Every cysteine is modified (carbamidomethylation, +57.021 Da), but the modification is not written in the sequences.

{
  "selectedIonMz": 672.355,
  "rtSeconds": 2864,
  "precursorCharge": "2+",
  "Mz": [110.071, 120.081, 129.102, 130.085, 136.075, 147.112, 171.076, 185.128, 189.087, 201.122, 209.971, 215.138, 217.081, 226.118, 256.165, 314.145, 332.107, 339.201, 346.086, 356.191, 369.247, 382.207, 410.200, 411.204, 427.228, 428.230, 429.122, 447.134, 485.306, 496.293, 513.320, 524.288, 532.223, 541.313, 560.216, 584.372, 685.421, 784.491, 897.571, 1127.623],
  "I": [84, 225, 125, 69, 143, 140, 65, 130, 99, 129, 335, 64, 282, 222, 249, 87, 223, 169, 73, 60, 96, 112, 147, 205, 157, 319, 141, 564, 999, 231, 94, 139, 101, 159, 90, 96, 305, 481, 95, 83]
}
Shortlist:
1) TDDDIVTVPQIK (prob. 99%)
PTMs: none
Explained intensity: 59%
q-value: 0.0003
Stretches of unproven order: T1-D2, P9-I11
Fragment annotation: 129.102 = y1-H2O, 130.085 = y1-NH3, 147.112 = y1, 189.087 = a2, 201.122 = int. VT, 217.081 = b2, 226.118 = int. PQ, 332.107 = b3, 339.201 = int. PQI, 346.086 = int. DDD, 429.122 = b4-H2O, 447.134 = b4, 485.306 = y4, 532.223 = a5, 560.216 = b5, 584.372 = y5, 685.421 = y6, 784.491 = y7, 897.571 = y8, 1127.623 = y10

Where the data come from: Organism: Actinia fragacea. Sample details: extract: SDT buffer protein extract, trypsin digest. Protein digestion was performed with trypsin. Fragmentation: HCD; instrument: Q Exactive HF.